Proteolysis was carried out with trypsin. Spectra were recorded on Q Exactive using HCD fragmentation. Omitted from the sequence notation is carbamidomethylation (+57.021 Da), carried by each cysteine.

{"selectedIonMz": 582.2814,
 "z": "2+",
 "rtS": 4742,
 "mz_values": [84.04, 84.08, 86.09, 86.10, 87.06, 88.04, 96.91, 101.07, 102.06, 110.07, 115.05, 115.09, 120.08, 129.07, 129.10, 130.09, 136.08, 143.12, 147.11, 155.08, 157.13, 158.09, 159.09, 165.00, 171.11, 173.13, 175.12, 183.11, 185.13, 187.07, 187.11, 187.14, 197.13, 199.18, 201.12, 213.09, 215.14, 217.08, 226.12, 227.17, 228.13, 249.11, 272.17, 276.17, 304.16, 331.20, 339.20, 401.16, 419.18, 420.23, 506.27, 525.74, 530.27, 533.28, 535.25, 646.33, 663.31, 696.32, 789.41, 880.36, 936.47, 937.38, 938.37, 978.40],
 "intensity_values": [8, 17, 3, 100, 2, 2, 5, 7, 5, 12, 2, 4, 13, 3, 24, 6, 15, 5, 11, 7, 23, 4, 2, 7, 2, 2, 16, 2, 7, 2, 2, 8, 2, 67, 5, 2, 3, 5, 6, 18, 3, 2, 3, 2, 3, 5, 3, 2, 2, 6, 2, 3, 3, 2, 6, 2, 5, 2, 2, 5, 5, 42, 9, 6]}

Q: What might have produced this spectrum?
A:
- LLGGCQDCLK - 99%

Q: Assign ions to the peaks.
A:
- 147.11: y1
- 420.23: y3
- 535.25: y4
- 663.31: y5
- 880.36: y7
- 937.38: y8
- 525.74: y9 2+
- 227.17: b2
- 129.10: y1-H2O
- 130.09: y1-NH3
- 199.18: a2
- 87.06: internal GG-CO
- 115.05: internal GG
- 143.12: internal LG-CO
- 171.11: internal LG
- 228.13: internal LGG
- 84.04: immonium Q-NH3
- 84.08: immonium K-NH3
- 86.10: immonium L/I
- 88.04: immonium D
- 101.07: immonium Q